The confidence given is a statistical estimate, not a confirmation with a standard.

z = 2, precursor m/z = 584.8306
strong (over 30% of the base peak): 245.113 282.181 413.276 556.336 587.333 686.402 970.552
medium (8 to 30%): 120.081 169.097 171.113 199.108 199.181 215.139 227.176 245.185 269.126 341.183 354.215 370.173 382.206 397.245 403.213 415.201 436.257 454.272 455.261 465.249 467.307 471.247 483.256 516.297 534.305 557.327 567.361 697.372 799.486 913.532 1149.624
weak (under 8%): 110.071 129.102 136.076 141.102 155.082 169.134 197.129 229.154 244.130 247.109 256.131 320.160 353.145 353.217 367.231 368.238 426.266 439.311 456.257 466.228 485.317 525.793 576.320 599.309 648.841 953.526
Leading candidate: TPGNIVAIRPM
Probability: 99%
PTMs: none
Molecular formula: C51H89N15O14S
Theoretical neutral mass: 1167.6434 Da
Explained intensity: 39%
Backbone bonds with an ion: 9 of 10
Precursor neutral mass: 1167.647 Da
Specificity: one end was not made by the enzyme
Assigned peaks:
247.109 y2
403.213 y3
516.297 y4
587.333 y5
686.402 y6
799.486 y7
913.532 y8
970.552 y9
534.305 y10^2
199.108 b2
256.131 b3
370.173 b4
483.256 b5
953.526 y9-NH3
525.793 y10-NH3^2
353.145 b4-NH3
465.249 b5-H2O
466.228 b5-NH3
171.113 a2
455.261 a5
576.320 precursor-NH3^2
269.126 int. PGN
382.206 int. PGNI

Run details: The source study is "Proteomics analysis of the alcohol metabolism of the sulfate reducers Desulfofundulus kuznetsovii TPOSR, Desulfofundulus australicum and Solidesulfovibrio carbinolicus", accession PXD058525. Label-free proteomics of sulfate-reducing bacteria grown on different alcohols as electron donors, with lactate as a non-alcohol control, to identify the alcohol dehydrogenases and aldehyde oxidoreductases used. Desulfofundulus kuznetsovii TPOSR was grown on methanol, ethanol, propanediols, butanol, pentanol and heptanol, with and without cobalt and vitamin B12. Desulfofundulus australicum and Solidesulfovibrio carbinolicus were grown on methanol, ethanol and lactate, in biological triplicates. Peptides were produced with trypsin as the protease. Spectra were acquired by HCD fragmentation; the instrument was Orbitrap Exploris 480.